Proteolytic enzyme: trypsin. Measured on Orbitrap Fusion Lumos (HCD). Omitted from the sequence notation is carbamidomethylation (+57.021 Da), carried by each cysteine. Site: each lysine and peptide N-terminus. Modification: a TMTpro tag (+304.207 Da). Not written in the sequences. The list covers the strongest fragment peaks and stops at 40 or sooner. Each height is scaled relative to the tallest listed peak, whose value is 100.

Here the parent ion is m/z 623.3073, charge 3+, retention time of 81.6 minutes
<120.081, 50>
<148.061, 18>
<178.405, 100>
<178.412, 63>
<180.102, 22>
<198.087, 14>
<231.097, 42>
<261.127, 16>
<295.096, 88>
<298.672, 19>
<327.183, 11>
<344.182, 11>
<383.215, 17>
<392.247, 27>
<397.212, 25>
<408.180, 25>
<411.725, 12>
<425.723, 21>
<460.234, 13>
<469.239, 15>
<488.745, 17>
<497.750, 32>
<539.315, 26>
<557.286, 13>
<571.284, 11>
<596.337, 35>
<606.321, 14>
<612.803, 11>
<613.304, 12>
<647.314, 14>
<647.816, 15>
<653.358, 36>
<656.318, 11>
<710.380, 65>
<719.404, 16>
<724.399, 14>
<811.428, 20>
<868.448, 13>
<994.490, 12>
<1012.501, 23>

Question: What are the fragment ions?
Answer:
y1 +E: 148.061
y2 +M(ox): 295.096
y3 +L: 408.180
b1 +S: 392.247
b2 +F: 539.315
b3 +G: 596.337
b4 +G: 653.358
b5 +G: 710.380
b6 +T: 811.428
b7 +G: 868.448
b9 +SG: 1012.501
y2-CH4SO: 231.097
y3-CH4SO: 344.182
b9-H2O: 994.490
int. LM(ox): 261.127
imm. F: 120.081

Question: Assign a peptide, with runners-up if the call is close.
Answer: SFGGGTGSGFTSLLM(ox)E
Match confidence: confident, 99%

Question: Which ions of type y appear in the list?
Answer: y1, y2 and y3.